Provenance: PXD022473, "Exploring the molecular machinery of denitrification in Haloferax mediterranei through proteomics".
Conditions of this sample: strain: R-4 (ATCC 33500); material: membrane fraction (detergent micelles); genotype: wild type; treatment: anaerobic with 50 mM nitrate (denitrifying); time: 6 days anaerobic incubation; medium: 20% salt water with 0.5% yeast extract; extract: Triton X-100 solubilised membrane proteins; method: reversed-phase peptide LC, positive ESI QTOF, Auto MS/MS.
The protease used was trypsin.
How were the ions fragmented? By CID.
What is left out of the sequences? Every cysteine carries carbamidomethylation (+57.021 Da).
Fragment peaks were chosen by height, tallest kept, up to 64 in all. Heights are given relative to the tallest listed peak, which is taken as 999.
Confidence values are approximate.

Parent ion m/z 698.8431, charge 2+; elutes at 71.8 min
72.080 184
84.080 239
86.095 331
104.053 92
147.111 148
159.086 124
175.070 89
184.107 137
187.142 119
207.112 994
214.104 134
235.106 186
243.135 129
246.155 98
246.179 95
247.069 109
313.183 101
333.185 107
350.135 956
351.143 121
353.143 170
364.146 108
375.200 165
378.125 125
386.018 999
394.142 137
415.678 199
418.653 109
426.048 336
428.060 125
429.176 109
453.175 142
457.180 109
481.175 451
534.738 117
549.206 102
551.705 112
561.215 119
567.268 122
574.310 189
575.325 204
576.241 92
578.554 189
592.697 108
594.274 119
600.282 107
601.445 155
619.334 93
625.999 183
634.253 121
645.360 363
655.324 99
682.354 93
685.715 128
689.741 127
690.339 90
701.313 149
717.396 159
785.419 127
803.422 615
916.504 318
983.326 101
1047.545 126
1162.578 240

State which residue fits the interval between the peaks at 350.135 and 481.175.
The gap is 131.040, which matches methionine (M), residue mass 131.040.

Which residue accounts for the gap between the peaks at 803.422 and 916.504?
The spacing comes out at 113.082. That corresponds to leucine or isoleucine (L/I), residue mass 113.084.

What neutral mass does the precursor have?
1395.672 Da, obtained as 2 × (m/z − 1.00728).

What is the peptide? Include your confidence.
  SFDMISAAGLAGEK (0.99)

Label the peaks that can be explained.
147.111 → y1
574.310 → y6
645.360 → y7
803.422 → y9
916.504 → y10
1047.545 → y11
1162.578 → y12
655.324 → y13^2+
235.106 → b2
350.135 → b3
481.175 → b4
785.419 → y9-H2O
576.241 → b5-H2O
207.112 → a2
453.175 → a4
690.339 → prec-NH3^2+
313.183 → internal AAGL
394.142 → internal FDM
84.080 → K-NH3 immonium
86.095 → L/I immonium
104.053 → M immonium

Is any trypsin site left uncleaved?
No, none.

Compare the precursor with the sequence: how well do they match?
From the calculated m/z, 698.8425, an error of +0.9 ppm follows.